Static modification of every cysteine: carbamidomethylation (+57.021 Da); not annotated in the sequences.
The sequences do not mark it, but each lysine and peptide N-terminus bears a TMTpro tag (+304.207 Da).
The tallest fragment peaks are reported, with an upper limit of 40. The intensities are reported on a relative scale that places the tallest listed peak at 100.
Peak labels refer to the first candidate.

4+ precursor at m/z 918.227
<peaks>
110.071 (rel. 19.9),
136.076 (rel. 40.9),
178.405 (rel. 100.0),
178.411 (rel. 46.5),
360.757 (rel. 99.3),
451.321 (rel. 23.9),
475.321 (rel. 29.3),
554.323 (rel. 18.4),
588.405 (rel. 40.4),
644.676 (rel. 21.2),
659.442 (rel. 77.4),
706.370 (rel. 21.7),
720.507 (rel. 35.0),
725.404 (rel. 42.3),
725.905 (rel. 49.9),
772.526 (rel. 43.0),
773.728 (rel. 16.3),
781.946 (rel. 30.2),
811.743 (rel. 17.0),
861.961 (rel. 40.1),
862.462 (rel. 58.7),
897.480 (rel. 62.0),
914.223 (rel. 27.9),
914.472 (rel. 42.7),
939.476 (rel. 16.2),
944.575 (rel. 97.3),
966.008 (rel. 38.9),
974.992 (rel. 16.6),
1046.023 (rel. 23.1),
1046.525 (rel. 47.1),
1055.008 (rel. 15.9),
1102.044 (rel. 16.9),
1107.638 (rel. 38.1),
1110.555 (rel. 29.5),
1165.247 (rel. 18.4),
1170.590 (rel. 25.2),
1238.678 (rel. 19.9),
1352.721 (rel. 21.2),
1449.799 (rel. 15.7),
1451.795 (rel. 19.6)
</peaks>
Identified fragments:
451.321 y1
720.507 y3
360.757 y3^2
1449.799 y11
725.404 y11^2
781.946 y12^2
861.961 y13^2
897.480 y14^2
966.008 y15^2
1046.023 y16^2
475.321 b2
588.405 b3
659.442 b4
772.526 b5
944.575 b7
1107.638 b8
1238.678 b9
1352.721 b10
1451.795 b11
1102.044 b17-H2O^2
110.071 H immonium
136.076 Y immonium
725.905 y11^2 13C
862.462 y13^2 13C
1046.525 y16^2 13C
Assignment: GLLALGDYMNVQCHACIGGTNVGEDIRK
Estimated confidence: confident
Elemental formula: C144[13C]14H259N41[15N]4O48S3
Theoretical neutral mass: 3668.8722 Da
Source protein: Eukaryotic initiation factor 4A-III (EIF4A3, P38919)
Residues: 125-152
Taxon: Homo sapiens
Precursor neutral mass: 3668.879 Da

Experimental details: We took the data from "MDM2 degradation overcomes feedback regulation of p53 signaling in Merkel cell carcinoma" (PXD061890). Origin (species): Homo sapiens. Protein cleavage by trypsin. The measurements used Orbitrap Fusion Lumos as the mass spectrometer and HCD for fragmentation.